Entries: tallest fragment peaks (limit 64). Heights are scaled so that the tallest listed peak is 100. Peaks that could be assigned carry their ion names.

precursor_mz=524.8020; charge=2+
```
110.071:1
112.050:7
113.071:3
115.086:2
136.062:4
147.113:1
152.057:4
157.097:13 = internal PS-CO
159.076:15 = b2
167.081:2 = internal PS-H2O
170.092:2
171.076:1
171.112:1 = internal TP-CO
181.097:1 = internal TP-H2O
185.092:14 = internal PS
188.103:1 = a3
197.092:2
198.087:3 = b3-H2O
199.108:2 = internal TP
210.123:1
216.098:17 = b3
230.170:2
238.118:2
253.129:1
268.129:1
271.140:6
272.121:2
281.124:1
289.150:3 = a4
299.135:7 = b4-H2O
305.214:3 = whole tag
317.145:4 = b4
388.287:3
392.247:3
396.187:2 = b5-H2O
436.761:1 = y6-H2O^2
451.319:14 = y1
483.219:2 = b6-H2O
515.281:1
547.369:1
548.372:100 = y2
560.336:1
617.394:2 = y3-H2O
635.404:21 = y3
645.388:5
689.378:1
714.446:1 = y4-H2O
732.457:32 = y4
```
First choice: TGGTPSPK[+304.2071]
Conf.: 99%
Theoretical neutral mass: 1047.5885 Da | Backbone bonds with an ion: 6 of 7 | Source protein: Protein bassoon (Bsn, O88778) | Position in protein: 429-436 | Species: Rattus norvegicus | Order taken from the database: T1-G2

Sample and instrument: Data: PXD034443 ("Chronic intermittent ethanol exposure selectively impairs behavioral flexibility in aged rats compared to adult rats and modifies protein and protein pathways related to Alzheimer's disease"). Material from Rattus norvegicus was analysed. Protein cleavage by trypsin. Instrument of acquisition: Q Exactive HF.